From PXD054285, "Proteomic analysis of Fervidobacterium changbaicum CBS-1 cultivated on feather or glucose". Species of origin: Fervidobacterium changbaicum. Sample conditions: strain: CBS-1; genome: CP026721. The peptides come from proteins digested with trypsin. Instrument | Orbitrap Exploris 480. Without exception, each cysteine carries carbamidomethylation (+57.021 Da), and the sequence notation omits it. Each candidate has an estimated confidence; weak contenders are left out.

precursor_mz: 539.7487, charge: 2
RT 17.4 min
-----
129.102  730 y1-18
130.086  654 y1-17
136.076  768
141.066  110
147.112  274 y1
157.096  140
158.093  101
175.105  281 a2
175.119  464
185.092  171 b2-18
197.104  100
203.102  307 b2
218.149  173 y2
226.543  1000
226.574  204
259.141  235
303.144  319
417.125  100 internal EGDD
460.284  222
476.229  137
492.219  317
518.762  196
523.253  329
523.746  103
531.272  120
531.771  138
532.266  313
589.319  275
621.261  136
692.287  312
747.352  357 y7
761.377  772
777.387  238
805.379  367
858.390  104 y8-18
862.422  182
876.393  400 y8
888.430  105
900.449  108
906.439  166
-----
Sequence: TTEGDDELAK
Estimated confidence: 99%
PTMs: none; Formula: C43H71N11O21; Monoisotopic mass: 1077.4826 Da; Error: +0.2 ppm; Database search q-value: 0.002; Source protein: PLP-dependent aminotransferase family protein (CBS1_01045, A0ABX5QUP2); Order taken from the database: G4-L8